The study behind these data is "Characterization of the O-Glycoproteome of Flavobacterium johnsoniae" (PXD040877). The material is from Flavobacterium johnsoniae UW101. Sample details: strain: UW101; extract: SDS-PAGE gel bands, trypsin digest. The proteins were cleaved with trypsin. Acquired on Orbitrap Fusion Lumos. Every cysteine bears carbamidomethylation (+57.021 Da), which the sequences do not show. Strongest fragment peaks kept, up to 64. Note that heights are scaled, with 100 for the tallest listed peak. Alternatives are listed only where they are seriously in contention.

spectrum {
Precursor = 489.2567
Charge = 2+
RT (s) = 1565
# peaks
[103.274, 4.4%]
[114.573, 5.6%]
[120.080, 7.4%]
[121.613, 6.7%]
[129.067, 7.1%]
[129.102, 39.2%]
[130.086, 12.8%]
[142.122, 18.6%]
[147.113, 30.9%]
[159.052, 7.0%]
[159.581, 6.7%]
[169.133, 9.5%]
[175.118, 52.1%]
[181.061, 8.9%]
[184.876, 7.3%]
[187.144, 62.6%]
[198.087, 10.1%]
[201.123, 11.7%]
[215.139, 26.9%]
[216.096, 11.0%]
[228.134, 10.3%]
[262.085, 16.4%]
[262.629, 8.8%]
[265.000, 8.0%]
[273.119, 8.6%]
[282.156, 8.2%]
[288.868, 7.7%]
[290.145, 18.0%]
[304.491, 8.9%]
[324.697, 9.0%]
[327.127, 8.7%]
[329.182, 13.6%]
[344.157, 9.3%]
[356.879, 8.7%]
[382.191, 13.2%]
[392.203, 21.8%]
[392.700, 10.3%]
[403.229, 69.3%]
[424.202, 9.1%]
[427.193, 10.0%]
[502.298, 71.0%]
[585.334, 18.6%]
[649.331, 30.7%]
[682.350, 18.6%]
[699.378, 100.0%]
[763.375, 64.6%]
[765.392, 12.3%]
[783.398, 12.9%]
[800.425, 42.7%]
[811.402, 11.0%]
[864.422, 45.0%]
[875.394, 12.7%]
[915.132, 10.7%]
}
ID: LTNM[Oxidation]VIDR
Match probability: 85%
Close rivals: LTNM[Oxidation]VLDR 15%
Modifications: oxidation on M4
Mass error: -2.4 ppm
Matched intensity: 64%
Bonds covered: 7 of 7
Stretches of unproven order: none
Fragment matches for the first candidate:
y6-CH4SO: 699.378
y4: 502.298
y3: 403.229
y6: 763.375
a2: 187.144
y1: 175.118
y7: 864.422
y7-CH4SO: 800.425
y5: 649.331
b2: 215.139
y5-CH4SO: 585.334
y2: 290.145
NM[Oxidation] internal: 262.085
b3: 329.182
y6++: 382.191
TN internal: 216.096
TN-H2O internal: 198.087
y7-NH3++: 424.202
y2-NH3: 273.119